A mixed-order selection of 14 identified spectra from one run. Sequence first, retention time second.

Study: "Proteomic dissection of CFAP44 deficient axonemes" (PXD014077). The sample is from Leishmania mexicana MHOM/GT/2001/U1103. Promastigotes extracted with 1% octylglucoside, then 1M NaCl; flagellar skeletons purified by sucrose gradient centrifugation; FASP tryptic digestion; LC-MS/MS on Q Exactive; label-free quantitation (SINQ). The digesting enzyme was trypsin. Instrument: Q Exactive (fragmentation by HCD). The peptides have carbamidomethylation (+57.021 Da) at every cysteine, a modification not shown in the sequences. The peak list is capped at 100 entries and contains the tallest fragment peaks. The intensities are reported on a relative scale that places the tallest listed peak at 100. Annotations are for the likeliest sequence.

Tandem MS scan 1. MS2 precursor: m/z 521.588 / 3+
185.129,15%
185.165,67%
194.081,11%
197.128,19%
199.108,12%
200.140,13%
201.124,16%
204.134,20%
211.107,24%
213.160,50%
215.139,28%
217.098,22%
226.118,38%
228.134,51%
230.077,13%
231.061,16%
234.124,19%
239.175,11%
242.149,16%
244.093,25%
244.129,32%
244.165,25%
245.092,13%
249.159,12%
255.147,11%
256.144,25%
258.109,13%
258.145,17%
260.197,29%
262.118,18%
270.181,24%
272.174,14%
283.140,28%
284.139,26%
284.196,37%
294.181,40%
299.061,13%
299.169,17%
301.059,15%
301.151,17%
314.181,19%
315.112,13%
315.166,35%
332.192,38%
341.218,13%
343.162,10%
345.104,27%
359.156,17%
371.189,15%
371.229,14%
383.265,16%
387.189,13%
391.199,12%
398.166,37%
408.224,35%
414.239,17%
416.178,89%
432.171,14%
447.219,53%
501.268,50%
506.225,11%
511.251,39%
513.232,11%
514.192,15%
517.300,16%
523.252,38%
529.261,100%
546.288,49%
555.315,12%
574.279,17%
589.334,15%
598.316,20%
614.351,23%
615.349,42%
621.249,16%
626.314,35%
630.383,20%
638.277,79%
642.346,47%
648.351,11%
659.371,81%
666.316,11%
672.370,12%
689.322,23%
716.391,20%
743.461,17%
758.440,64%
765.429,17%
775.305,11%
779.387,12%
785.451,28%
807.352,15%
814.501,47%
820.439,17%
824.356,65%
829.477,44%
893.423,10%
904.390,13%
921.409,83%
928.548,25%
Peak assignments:
199.108 → b4-NH3(2+)
258.145 → a3
294.181 → y2
301.151 → int GDK
345.104 → int DDN
359.156 → int DKD
391.199 → y3-NH3
408.224 → y3
414.239 → b4
416.178 → int GDKD
501.268 → a5
506.225 → y4-NH3
511.251 → b5-H2O
514.192 → int PWDD
523.252 → y4
529.261 → b5
614.351 → a6
621.249 → y5-NH3
638.277 → y5
642.346 → b6
775.305 → int PWDDNF
824.356 → y6
904.390 → y7-NH3
921.409 → y7
Matches:
1. IGDKDIPWDDNFK (prob. 99%)
Probable second peptide in the scan: LVITPLTER, charge 2, m/z 521.32; its peaks: b2 213.160, y5 615.349, y6 716.391, y7 829.477, y8 928.548
RT: 48.4 min

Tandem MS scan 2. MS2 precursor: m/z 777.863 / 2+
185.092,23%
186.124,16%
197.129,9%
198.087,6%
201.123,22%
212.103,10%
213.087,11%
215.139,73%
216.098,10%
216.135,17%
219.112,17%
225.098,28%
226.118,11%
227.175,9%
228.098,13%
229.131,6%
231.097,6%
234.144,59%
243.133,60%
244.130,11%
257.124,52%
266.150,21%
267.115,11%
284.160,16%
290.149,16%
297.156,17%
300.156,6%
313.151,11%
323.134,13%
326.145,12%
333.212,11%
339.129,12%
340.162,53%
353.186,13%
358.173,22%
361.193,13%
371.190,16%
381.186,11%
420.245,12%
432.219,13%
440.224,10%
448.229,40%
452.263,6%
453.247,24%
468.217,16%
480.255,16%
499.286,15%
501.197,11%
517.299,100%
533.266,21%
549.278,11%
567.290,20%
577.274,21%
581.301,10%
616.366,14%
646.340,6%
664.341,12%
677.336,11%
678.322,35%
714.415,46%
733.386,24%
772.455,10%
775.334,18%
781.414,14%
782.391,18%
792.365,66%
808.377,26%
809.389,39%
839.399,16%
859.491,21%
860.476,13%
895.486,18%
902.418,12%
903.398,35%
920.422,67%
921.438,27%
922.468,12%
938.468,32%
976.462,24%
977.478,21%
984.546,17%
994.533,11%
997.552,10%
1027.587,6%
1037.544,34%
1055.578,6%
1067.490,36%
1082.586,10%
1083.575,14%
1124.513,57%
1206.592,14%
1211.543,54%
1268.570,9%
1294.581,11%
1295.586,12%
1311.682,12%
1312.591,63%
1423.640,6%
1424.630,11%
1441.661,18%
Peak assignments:
215.139 → a2
243.133 → b2
448.229 → y3
577.274 → y4
678.322 → y5
775.334 → y6-NH3
792.365 → y6
902.418 → y7-H2O
903.398 → y7-NH3
920.422 → y7
1067.490 → y8
1124.513 → y9
1211.543 → y10
1294.581 → y11-H2O
1295.586 → y11-H2O isotope
1312.591 → y11
Matches:
1. IETSGFQNTESWR (prob. 99%)
RT: 41.2 min

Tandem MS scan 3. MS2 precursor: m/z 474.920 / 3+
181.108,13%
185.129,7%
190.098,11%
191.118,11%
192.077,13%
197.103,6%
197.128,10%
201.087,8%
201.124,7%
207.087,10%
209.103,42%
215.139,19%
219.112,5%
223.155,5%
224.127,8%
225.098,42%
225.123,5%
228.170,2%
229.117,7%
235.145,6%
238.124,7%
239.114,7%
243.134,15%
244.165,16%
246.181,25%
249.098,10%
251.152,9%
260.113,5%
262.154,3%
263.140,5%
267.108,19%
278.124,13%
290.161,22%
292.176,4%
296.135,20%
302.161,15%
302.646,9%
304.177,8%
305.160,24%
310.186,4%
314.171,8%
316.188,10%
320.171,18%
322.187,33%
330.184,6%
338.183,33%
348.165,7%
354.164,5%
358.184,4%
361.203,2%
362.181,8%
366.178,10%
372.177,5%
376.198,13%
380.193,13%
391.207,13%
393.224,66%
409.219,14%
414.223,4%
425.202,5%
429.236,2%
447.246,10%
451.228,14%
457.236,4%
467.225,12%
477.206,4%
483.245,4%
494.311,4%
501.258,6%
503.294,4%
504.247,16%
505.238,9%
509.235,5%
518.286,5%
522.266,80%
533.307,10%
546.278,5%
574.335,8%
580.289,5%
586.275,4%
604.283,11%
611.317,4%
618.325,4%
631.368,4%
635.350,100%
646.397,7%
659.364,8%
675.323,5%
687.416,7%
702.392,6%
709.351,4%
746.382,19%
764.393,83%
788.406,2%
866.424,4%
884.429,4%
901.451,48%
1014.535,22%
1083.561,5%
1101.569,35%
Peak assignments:
181.108 → int AH-CO
185.129 → b2
191.118 → int AF-CO
197.103 → int HS-CO
201.087 → int EA
201.124 → int SL
207.087 → int HS-H2O
209.103 → int AH
215.139 → int EL-CO
219.112 → int AF
223.155 → int LH-CO
225.098 → int HS
225.123 → int EL-H2O
239.114 → int HE-CO
243.134 → int EL
249.098 → int HE-H2O
251.152 → int LH
267.108 → int HE
278.124 → int AHS-H2O
296.135 → int AHS
304.177 → b3-H2O
305.160 → y2-NH3
314.171 → int LEA
320.171 → int HSL-H2O
322.187 → b3
330.184 → b6(2+)
338.183 → int HSL
354.164 → int ELE-H2O
362.181 → int LHE-H2O
372.177 → int ELE
376.198 → y3-NH3
380.193 → int LHE
391.207 → b4-H2O
393.224 → y3
409.219 → b4
451.228 → y7(2+)
467.225 → int SLHE
505.238 → y4-NH3
509.235 → int HELE
522.266 → y4
618.325 → y5-NH3
631.368 → a6
635.350 → y5
659.364 → b6
746.382 → y6-H2O
764.393 → y6
788.406 → b7
884.429 → y7-NH3
901.451 → y7
1014.535 → y8
1083.561 → b10-H2O
1101.569 → b10
Matches:
1. LAHSLHELEAFR (prob. 99%)
RT: 39.7 min

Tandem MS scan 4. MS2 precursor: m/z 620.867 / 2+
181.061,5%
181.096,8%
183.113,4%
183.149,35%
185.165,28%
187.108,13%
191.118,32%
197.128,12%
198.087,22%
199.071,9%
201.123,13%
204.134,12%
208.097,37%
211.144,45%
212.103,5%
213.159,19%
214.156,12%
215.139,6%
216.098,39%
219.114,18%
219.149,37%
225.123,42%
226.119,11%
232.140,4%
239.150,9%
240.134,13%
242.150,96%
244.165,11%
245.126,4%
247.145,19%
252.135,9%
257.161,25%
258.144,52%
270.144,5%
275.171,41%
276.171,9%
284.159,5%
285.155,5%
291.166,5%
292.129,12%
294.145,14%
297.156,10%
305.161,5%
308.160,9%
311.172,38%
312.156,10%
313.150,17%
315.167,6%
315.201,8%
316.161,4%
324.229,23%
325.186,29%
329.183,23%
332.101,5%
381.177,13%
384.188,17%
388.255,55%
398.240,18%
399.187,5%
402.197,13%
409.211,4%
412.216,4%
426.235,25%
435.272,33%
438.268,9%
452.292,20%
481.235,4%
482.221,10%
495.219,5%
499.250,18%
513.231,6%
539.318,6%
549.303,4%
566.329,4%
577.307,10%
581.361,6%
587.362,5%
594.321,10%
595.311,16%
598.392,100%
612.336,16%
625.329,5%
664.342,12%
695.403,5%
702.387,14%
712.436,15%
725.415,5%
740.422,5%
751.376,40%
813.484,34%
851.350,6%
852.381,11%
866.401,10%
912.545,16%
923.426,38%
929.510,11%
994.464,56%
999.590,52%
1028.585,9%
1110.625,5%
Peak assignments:
214.156 → a2
225.123 → b2-NH3
242.150 → b2
257.161 → y2-H2O
258.144 → y2-NH3
275.171 → y2
297.156 → int QSV-H2O
311.172 → b3-H2O
312.156 → b3-NH3
313.150 → int TNP
315.167 → int QSV
324.229 → int PII
325.186 → int NPI
329.183 → b3
388.255 → y3
398.240 → y7-H2O(2+)
402.197 → int SVTN
412.216 → int VTNP
426.235 → int TNPI
438.268 → int NPII
581.361 → y5-NH3
598.392 → y5
625.329 → b6-H2O
695.403 → y6-NH3
712.436 → y6
813.484 → y7
912.545 → y8
999.590 → y9
1110.625 → y10-NH3
Matches:
1. LQSVTNPIIQK (prob. 99%)
Probable second peptide in the scan: VFAGDSSAIMSR, charge 2, m/z 620.80; its peaks: b2 247.145, y6 664.342, y7 751.376, y8 866.401, y9 923.426, y10 994.464
RT: 37.7 min

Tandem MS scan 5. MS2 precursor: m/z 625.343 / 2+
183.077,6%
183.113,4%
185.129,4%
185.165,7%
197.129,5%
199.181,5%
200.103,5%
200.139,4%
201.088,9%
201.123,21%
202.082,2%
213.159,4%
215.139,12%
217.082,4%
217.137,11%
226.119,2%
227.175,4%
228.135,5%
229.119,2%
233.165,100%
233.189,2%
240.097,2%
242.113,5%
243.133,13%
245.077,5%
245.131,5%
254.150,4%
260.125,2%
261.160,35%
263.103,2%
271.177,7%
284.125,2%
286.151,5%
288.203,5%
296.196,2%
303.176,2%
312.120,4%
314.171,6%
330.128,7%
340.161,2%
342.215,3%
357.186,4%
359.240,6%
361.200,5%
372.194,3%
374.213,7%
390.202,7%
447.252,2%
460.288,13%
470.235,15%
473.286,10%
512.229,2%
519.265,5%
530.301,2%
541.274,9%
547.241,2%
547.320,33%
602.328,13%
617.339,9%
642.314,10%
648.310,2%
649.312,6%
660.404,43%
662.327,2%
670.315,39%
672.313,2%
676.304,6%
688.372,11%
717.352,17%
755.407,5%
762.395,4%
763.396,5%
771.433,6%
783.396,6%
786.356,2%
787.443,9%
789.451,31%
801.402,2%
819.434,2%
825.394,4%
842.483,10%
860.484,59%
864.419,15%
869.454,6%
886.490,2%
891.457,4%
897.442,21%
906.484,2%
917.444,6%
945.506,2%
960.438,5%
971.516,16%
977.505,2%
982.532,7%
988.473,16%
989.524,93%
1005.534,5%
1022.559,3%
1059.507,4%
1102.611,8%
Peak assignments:
183.077 → int EA-H2O
183.113 → int LS-H2O
185.129 → int AL
201.088 → int EA
201.123 → int LS
215.139 → int LE-CO
233.165 → a2
242.113 → int STA-H2O
243.133 → int LE
260.125 → int STA
261.160 → b2
271.177 → y2-NH3
288.203 → y2
312.120 → int EAE-H2O
314.171 → int LEA
330.128 → int EAE
342.215 → y3-NH3
359.240 → y3
372.194 → b3-H2O
390.202 → b3
460.288 → y4
547.320 → y5
660.404 → y6
771.433 → y7-H2O
789.451 → y7
860.484 → y8
971.516 → y9-H2O
989.524 → y9
1102.611 → y10
Matches:
1. FLEAELSTALR (prob. 99%)
RT: 56.7 min

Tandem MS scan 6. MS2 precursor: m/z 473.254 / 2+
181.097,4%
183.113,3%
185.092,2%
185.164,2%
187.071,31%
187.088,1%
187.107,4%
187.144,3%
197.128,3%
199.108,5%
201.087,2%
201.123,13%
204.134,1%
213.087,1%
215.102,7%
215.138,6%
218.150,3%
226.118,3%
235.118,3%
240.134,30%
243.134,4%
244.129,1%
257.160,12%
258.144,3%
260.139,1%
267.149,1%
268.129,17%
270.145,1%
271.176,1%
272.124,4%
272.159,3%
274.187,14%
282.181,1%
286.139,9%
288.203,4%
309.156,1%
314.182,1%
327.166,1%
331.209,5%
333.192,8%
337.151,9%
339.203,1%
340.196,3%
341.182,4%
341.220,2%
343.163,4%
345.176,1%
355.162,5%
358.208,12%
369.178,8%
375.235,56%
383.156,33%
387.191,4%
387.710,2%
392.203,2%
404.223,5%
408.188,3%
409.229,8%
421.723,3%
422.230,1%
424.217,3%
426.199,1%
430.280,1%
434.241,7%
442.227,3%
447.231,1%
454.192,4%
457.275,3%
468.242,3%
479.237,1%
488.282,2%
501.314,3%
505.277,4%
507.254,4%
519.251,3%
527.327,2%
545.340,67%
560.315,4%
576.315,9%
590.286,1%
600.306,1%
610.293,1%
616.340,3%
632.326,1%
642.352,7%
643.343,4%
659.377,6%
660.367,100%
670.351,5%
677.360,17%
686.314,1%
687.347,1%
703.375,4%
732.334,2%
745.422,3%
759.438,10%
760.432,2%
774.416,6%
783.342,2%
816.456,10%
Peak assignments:
183.113 → int VT-H2O
187.071 → b2
187.107 → int VD-CO
201.123 → int VT
215.102 → int VD
257.160 → y2-NH3
258.144 → a3
268.129 → b3-H2O
272.124 → int GVD
272.159 → int AVT
274.187 → y2
286.139 → b3
343.163 → int GVDA
358.208 → y3-NH3
375.235 → y3
383.156 → b4-H2O
454.192 → b5-H2O
457.275 → y4-NH3
527.327 → y5-H2O
545.340 → y5
642.352 → y6-H2O
643.343 → y6-NH3
660.367 → y6
759.438 → y7
816.456 → y8
Matches:
1. EGVDAVTVR (prob. 99%)
RT: 26.2 min

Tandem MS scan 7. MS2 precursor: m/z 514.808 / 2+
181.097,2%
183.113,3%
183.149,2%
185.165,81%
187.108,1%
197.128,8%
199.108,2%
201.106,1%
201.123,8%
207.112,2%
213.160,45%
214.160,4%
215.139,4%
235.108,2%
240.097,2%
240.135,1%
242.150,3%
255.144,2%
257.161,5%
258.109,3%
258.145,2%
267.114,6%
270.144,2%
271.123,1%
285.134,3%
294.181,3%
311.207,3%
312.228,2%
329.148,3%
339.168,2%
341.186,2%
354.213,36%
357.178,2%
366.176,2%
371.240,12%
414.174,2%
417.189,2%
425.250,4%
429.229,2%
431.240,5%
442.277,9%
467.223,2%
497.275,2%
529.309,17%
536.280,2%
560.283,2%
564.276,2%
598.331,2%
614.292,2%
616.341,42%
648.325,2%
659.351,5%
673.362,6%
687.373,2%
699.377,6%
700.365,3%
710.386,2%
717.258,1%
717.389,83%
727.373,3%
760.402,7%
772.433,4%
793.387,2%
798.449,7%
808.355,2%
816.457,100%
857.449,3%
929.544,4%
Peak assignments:
183.113 → int VT-H2O
185.165 → a2
197.128 → int PV
201.123 → int VT
213.160 → b2
257.161 → y2-NH3
312.228 → b3
354.213 → y3-NH3
371.240 → y3
425.250 → y4-NH3
442.277 → y4
529.309 → y5
598.331 → y6-H2O
616.341 → y6
699.377 → y7-H2O
700.365 → y7-NH3
717.389 → y7
798.449 → y8-H2O
816.457 → y8
929.544 → y9
Matches:
1. VIVTSSAPVR (prob. 99%)
RT: 27.0 min

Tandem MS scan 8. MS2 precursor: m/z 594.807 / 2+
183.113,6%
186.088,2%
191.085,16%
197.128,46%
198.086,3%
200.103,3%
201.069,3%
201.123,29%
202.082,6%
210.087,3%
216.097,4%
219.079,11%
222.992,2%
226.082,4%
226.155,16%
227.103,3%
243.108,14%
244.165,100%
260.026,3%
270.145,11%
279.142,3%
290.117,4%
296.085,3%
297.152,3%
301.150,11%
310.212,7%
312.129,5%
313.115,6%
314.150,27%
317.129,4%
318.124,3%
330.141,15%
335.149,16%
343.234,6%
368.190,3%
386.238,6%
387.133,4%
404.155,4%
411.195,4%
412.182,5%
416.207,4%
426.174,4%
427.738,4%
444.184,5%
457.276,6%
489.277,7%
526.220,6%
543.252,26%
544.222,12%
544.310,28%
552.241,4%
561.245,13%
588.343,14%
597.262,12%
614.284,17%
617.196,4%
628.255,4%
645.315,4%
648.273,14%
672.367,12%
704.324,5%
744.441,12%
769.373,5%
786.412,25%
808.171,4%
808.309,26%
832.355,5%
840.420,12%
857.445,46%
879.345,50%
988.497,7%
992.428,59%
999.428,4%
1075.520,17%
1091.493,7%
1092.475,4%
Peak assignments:
183.113 → b2-H2O
201.123 → b2
226.155 → y2-H2O
244.165 → y2
290.117 → int SMA
301.150 → int SNV
312.129 → int NQS-H2O
314.150 → b3-H2O
317.129 → int MAN
330.141 → int NQS
343.234 → y3
444.184 → int NQSN
457.276 → y4
544.310 → y5
672.367 → y6
786.412 → y7
840.420 → y8-NH3
857.445 → y8
988.497 → y9
1075.520 → y10
Matches:
1. LSMANQSNVPK (prob. 99%)
Probable second peptide in the scan: AAGSGTGVVSVAGR, charge 2, m/z 594.82; its peaks: b3 200.103, y5 489.277, y6 588.343, y8 744.441
RT: 24.8 min

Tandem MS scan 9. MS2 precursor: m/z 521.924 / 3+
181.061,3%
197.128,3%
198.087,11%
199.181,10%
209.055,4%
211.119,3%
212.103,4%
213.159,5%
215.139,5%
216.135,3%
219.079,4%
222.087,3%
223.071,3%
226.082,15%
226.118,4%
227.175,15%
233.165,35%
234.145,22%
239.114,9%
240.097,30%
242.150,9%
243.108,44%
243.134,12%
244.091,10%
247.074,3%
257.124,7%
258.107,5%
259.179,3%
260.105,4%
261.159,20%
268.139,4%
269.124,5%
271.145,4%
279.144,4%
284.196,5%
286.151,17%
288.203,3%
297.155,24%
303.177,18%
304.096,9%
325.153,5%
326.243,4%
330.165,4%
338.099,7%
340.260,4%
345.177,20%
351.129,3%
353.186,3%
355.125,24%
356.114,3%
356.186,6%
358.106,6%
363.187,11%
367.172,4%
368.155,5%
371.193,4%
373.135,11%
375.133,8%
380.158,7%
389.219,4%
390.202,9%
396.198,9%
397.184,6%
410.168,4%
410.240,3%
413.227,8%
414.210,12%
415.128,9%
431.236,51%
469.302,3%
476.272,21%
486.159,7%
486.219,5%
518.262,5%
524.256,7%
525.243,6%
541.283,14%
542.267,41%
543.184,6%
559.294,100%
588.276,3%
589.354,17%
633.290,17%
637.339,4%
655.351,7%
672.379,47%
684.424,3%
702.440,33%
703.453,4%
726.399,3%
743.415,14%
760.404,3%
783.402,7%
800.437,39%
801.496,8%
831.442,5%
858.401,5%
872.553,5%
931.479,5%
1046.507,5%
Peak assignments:
215.139 → int LE-CO
219.079 → int DM-CO
233.165 → a2
240.097 → int EQ-H2O
242.150 → int LQ
243.134 → int LE
244.091 → int QD
247.074 → int DM
257.124 → int QQ
258.107 → int EQ
260.105 → int MGA
261.159 → b2
286.151 → y2-NH3
303.177 → y2
304.096 → int DMG
355.125 → int EQD-H2O
371.193 → int LEQ
373.135 → int EQD
375.133 → int QDM
390.202 → b3
413.227 → y3-H2O
414.210 → y3-NH3
431.236 → y3
486.219 → int LEQD
518.262 → b4
541.283 → y4-H2O
542.267 → y4-NH3
559.294 → y4
633.290 → b5
655.351 → y5-NH3
672.379 → y5
743.415 → y6
800.437 → y7
931.479 → y8
1046.507 → y9
Matches:
1. FLEQDMGALQQQR (prob. 99%)
Probable second peptide in the scan: GNAVLLIESK, charge 2, m/z 522.31; its peaks: y2 234.145, b3 243.108, y3 363.187, y4 476.272, y5 589.354, y6 702.440
RT: 44.4 min

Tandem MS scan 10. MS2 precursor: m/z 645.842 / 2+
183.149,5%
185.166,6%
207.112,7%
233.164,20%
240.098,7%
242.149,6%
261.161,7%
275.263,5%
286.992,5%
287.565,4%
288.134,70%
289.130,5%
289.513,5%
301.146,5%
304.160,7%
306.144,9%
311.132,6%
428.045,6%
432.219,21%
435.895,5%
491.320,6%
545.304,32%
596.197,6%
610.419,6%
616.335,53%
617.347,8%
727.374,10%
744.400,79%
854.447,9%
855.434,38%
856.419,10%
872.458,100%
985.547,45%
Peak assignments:
233.164 → int FL-CO
242.149 → int LQ
261.161 → int FL
288.134 → b3-H2O
304.160 → y2
306.144 → b3
432.219 → y3
545.304 → y4
616.335 → y5
727.374 → y6-NH3
744.400 → y6
854.447 → y7-H2O
855.434 → y7-NH3
872.458 → y7
985.547 → y8
Matches:
1. ASFLQQALQER (prob. 99%)
RT: 54.9 min

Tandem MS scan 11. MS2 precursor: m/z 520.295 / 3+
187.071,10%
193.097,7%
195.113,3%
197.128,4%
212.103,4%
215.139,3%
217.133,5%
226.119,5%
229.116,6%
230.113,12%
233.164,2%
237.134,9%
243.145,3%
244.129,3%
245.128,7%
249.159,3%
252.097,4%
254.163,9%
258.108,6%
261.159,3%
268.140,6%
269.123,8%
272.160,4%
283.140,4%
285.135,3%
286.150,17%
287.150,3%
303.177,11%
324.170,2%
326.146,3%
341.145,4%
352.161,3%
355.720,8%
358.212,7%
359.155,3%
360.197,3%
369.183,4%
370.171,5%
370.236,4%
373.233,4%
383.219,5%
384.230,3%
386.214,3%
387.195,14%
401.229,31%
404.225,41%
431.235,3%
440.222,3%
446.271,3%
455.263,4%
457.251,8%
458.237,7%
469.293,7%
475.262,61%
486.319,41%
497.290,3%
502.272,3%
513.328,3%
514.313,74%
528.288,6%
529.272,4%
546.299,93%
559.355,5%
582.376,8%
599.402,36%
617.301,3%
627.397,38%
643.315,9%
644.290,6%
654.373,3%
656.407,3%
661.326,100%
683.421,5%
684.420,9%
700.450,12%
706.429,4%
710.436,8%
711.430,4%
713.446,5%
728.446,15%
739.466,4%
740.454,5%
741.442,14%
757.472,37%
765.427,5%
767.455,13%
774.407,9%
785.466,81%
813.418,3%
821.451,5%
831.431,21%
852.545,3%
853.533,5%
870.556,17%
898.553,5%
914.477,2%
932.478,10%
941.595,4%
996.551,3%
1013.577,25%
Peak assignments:
187.071 → int DA
197.128 → int LT-H2O
212.103 → int TQ-H2O
215.139 → int LT
217.133 → int PF-CO
226.119 → int AAT-H2O
229.116 → int LD
230.113 → int TQ
233.164 → int FL-CO
237.134 → b2-NH3
244.129 → int AAT
245.128 → int PF
254.163 → b2
258.108 → int DAA
261.159 → int FL
272.160 → int LTG
286.150 → y2-NH3
303.177 → y2
355.720 → b6-H2O(2+)
358.212 → int PFL
359.155 → int DAAT
373.233 → a3
383.219 → b3-H2O
384.230 → b7-H2O(2+)
386.214 → y3-H2O
387.195 → y3-NH3
401.229 → b3
404.225 → y3
457.251 → y4-H2O
458.237 → y4-NH3
475.262 → y4
486.319 → a4
497.290 → b4-NH3
514.313 → b4
528.288 → y5-H2O
529.272 → y5-NH3
546.299 → y5
599.402 → a5
627.397 → b5
643.315 → y6-H2O
661.326 → y6
700.450 → a6
710.436 → b6-H2O
728.446 → b6
757.472 → a7
767.455 → b7-H2O
774.407 → y7
785.466 → b7
813.418 → y8-H2O
831.431 → y8
870.556 → a8
898.553 → b8
914.477 → y9-H2O
932.478 → y9
996.551 → b9-NH3
1013.577 → b9
Matches:
1. RPFLLTGLDAATQR (prob. 99%)
RT: 53.8 min

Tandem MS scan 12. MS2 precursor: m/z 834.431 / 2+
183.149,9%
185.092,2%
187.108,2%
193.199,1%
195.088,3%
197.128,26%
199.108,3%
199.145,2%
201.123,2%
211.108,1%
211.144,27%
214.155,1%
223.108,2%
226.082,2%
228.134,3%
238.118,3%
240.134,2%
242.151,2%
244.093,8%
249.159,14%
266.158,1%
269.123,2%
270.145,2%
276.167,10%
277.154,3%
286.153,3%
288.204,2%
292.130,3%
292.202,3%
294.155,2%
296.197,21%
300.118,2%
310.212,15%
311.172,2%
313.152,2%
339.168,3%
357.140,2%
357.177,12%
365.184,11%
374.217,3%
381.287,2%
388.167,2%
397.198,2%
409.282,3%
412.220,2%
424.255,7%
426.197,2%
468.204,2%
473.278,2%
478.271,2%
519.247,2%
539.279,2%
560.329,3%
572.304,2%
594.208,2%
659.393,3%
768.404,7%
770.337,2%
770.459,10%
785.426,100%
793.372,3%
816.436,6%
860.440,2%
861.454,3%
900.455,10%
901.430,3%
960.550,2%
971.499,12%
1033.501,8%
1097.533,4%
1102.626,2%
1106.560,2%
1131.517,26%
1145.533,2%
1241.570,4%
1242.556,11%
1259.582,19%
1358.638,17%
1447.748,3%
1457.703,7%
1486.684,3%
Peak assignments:
183.149 → a2
197.128 → int PV
199.108 → int PT
199.145 → int VV
211.144 → b2
228.134 → int VQ
286.153 → y2-NH3
292.202 → b3-H2O
296.197 → int PVV
310.212 → b3
313.152 → int PTN
374.217 → y3
381.287 → a4
409.282 → b4
412.220 → int PTNV
424.255 → int PVVQ
473.278 → y4
768.404 → b7
785.426 → y7
900.455 → y8
971.499 → y9
1131.517 → y10
1241.570 → y11-H2O
1242.556 → y11-NH3
1259.582 → y11
1358.638 → y12
1457.703 → y13
Matches:
1. IPVVQCADPTNVAQR (prob. 99%)
RT: 38.3 min

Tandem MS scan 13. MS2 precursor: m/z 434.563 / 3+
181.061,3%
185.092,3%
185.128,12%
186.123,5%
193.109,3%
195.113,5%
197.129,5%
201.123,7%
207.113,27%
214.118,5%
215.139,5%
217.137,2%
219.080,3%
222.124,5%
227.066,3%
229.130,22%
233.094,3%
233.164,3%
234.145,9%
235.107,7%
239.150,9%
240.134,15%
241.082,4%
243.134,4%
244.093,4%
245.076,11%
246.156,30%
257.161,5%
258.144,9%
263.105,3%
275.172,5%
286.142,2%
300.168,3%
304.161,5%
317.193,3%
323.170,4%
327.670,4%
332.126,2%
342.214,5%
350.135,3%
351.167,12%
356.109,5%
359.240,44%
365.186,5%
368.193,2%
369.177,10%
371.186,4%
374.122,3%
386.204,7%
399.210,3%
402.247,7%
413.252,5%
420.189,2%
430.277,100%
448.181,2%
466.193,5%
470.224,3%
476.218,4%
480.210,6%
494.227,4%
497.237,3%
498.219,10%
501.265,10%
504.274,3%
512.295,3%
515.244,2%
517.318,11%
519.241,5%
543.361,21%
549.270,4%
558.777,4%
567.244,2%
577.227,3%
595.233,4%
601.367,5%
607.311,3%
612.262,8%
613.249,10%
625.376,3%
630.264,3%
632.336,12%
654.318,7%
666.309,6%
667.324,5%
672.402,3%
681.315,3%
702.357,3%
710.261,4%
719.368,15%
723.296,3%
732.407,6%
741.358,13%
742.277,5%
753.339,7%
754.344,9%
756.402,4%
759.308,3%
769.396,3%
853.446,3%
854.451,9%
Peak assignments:
185.092 → b3-NH3(2+)
185.128 → int LA
215.139 → int EL-CO
227.066 → int ED-H2O
229.130 → y2-NH3
239.150 → b2-H2O
240.134 → b2-NH3
243.134 → int EL
245.076 → int ED
246.156 → y2
257.161 → b2
258.144 → int KE
342.214 → y3-NH3
359.240 → y3
368.193 → b3-H2O
369.177 → b3-NH3
386.204 → b3
413.252 → y4-NH3
430.277 → y4
497.237 → b4-H2O
498.219 → b4-NH3
515.244 → b4
543.361 → y5
612.262 → b5-H2O
613.249 → b5-NH3
672.402 → y6
759.308 → b6
Matches:
1. QKEEDELAIAR (prob. 99%)
RT: 27.0 min

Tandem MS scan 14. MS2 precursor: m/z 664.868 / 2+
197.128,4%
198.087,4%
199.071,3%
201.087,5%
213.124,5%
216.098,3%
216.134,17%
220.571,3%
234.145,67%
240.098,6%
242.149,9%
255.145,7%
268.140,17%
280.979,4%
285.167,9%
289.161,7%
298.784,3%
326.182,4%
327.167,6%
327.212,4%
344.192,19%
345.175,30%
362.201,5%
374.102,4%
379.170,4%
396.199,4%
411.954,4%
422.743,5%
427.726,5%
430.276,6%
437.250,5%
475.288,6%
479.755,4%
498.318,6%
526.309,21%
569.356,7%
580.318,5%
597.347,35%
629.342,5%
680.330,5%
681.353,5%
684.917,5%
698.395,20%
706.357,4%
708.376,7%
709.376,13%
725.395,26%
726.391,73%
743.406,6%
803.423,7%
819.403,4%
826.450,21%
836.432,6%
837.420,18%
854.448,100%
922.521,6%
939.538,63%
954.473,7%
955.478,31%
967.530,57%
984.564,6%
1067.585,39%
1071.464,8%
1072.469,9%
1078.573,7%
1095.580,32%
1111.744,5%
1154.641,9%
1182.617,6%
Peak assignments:
198.087 → int QS-H2O
201.087 → int AE
216.098 → int QS
216.134 → y2-H2O
234.145 → y2
242.149 → int QL
268.140 → b2-NH3
285.167 → b2
344.192 → y3-H2O
345.175 → y3-NH3
362.201 → y3
396.199 → b3-NH3
427.726 → b7(2+)
475.288 → y4
526.309 → b4
580.318 → b5-NH3
597.347 → b5
698.395 → a6
708.376 → b6-H2O
726.391 → b6
803.423 → y7
826.450 → a7
836.432 → b7-H2O
837.420 → b7-NH3
854.448 → b7
939.538 → a8
967.530 → b8
1095.580 → b9
1182.617 → b10
Matches:
1. QRQLAEQLQSK (prob. 99%)
RT: 20.6 min